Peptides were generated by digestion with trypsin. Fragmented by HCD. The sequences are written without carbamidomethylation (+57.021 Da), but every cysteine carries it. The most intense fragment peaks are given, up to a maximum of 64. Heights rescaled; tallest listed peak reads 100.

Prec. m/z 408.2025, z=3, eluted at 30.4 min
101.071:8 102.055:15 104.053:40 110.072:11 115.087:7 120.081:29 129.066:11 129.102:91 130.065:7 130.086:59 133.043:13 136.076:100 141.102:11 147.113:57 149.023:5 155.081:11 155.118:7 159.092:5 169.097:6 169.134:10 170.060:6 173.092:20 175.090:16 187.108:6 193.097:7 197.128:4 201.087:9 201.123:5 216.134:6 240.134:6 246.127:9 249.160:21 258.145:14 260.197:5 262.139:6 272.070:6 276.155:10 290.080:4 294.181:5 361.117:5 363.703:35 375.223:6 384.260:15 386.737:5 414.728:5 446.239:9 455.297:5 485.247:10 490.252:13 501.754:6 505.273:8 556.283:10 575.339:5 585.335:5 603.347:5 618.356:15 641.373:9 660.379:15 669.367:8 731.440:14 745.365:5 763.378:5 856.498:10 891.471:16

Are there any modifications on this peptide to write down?
Nope.

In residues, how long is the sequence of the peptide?
10 residues.

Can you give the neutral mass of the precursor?
Result 1221.586 Da; calc: (m/z − 1.00728) × 3.

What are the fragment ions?
147.113 is y1 | 262.139 is y2 | 175.090 is y3 2+ | 505.273 is y4 | 618.356 is y5 | 731.440 is y6 | 891.471 is y7 | 446.239 is y7 2+ | 129.102 is y1-H2O | 130.086 is y1-NH3 | 501.754 is y8-H2O 2+ | 361.117 is internal-AEC | 102.055 is Imm-E | 104.053 is Imm-M | 133.043 is Imm-C(cam)

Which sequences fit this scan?
MAECLIRSDK
Posterior probability: 99%
Apparently also in the isolation window: KALAAGGYDVEK (3+, m/z 407.89): 276.155 is y2 | 375.223 is y3 | 384.260 is b4 | 455.297 is b5 | 490.252 is y4